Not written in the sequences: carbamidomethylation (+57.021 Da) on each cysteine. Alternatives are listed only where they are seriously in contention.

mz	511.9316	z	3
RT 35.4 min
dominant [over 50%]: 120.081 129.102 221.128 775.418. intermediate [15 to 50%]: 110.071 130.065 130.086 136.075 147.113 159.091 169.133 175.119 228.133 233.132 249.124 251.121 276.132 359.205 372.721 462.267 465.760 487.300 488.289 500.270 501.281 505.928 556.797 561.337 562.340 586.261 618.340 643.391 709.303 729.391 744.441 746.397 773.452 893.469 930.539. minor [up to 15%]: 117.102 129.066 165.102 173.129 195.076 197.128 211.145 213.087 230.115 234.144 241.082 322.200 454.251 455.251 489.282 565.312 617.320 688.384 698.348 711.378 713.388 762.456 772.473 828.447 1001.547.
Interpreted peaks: 175.119 [y1] | 359.205 [y3] | 487.300 [y4] | 643.391 [y6] | 322.200 [y6^2+] | 744.441 [y7] | 372.721 [y7^2+] | 465.760 [y8^2+] | 1001.547 [y9] | 501.281 [y9^2+] | 565.312 [y10^2+] | 556.797 [y10-17^2+] | 241.082 [b2-17] | 586.261 [b5-18] | 230.115 [a2] | 505.928 [parent-18^3+] | 120.081 [Imm-F] | 159.091 [Imm-W]
Leading candidate: QEFQAWTGVKPSR
ID confidence: 0.99
Not ruled out: n/a
Modified residues: none | Chemical formula: C69H104N20O20 | Bond coverage: 8 of 12 | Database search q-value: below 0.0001 | Neutral mass: 1532.773 Da | Residues whose order the peaks leave open: Q1-F3, G8-V9, P11-S12

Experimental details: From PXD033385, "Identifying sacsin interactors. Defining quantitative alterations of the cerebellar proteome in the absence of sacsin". Organisms in this study: Homo sapiens and Mus musculus. Experimental condition: strain: C57BL/6; material: cerebellum; genotype: wild type; extract: whole tissue lysate (8 M urea); method: Orbitrap Exploris 480. Proteins were digested with trypsin. Method used for fragmentation: HCD.